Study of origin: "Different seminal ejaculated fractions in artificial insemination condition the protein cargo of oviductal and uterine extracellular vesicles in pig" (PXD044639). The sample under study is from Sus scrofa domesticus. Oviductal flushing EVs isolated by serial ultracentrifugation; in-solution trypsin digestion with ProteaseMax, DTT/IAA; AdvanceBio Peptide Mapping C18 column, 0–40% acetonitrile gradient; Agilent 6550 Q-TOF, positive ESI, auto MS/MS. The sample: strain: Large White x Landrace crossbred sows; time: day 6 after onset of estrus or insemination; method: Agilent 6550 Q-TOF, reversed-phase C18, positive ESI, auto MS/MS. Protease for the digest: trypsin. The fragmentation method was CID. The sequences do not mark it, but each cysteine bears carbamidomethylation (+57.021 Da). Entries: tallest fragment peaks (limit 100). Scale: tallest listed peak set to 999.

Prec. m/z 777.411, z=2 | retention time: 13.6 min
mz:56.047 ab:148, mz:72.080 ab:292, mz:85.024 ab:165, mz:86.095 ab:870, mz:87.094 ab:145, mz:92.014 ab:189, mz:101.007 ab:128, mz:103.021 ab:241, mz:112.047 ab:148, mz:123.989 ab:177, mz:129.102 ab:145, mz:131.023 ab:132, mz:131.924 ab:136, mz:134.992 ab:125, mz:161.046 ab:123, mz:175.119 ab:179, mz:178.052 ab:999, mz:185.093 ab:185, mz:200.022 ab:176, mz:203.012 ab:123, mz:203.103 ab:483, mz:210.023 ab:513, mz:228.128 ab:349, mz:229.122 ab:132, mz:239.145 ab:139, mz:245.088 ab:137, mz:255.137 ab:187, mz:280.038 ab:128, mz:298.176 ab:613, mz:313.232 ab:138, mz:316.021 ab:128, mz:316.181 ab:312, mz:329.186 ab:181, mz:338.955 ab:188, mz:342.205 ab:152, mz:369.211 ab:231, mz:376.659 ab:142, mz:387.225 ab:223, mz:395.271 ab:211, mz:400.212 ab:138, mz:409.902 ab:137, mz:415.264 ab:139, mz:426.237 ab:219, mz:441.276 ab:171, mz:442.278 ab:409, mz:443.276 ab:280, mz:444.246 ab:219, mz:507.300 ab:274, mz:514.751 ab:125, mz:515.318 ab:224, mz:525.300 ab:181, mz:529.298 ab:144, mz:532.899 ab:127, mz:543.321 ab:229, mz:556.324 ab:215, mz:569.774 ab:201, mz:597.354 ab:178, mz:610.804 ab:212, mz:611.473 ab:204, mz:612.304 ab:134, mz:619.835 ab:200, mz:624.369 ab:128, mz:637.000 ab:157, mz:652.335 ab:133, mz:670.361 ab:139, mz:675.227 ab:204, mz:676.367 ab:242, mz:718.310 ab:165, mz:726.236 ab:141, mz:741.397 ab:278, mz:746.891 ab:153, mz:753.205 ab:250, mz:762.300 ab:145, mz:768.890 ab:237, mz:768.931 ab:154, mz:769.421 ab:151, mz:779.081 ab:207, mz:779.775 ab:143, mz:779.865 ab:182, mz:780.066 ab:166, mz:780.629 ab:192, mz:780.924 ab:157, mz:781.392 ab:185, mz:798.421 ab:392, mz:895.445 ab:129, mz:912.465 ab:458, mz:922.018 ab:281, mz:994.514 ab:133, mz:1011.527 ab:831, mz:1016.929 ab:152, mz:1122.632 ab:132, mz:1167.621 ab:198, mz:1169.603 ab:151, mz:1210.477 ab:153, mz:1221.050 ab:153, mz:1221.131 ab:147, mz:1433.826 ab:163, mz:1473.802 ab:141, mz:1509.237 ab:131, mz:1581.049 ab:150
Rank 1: TTLAGVVNGANNPGIR, 99%
Modifications: none
Elemental formula: C65H112N22O22
Bond coverage: 12 of 15
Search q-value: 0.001
Residues whose order the peaks leave open: P13-I15
Peaks accounted for: 175.119 y1, 442.278 y4, 556.324 y5, 670.361 y6, 741.397 y7, 798.421 y8, 912.465 y9, 1011.527 y10, 1167.621 y12, 619.835 y13^2, 676.367 y14^2, 203.103 b2, 316.181 b3, 387.225 b4, 444.246 b5, 543.321 b6, 781.392 y8-NH3, 895.445 y9-NH3, 994.514 y10-NH3, 185.093 b2-H2O, 298.176 b3-H2O, 369.211 b4-H2O, 426.237 b5-H2O, 525.300 b6-H2O, 624.369 b7-H2O, 515.318 a6, 72.080 Imm-V, 86.095 Imm-L/I